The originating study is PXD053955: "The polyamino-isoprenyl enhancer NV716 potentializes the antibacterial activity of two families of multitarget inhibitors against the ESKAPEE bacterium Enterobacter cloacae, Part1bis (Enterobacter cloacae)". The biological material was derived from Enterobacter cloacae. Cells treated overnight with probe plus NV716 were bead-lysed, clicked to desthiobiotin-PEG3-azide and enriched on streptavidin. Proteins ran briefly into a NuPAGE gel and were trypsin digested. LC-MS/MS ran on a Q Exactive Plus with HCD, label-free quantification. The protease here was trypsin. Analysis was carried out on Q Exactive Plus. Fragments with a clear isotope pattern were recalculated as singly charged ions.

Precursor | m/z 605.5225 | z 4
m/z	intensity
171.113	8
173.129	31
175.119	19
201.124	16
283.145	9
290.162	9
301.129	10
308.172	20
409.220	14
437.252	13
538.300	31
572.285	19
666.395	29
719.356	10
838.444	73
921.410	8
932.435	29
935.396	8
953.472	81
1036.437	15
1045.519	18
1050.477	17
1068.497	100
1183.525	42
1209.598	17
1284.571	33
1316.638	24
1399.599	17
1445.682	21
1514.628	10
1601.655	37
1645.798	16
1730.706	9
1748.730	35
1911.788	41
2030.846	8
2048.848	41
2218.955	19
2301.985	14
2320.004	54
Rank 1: VTGLHYFSDDTDN[Deamidated]DGDKTYVR (0.99)
PTMs: deamidation on N13
Calculated mass: 2418.0612 Da
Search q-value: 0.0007
Measured neutral mass: 2418.061 Da
Assignments: 171.113 = internal-GL | 173.129 = a2 | 175.119 = y1 | 201.124 = b2 | 301.129 = internal-HY | 308.172 = internal-GLH | 409.220 = internal-TGLH | 437.252 = y3 | 538.300 = y4 | 666.395 = y5 | 838.444 = y7 | 953.472 = y8 | 1050.477 = y9-H2O | 1068.497 = y9 | 1183.525 = y10 | 1284.571 = y11 | 1399.599 = y12 | 1514.628 = y13 | 1601.655 = y14 | 1730.706 = y15-H2O | 1748.730 = y15 | 1911.788 = y16 | 2030.846 = y17-H2O | 2048.848 = y17 | 2218.955 = y19 | 2301.985 = y20-H2O | 2320.004 = y20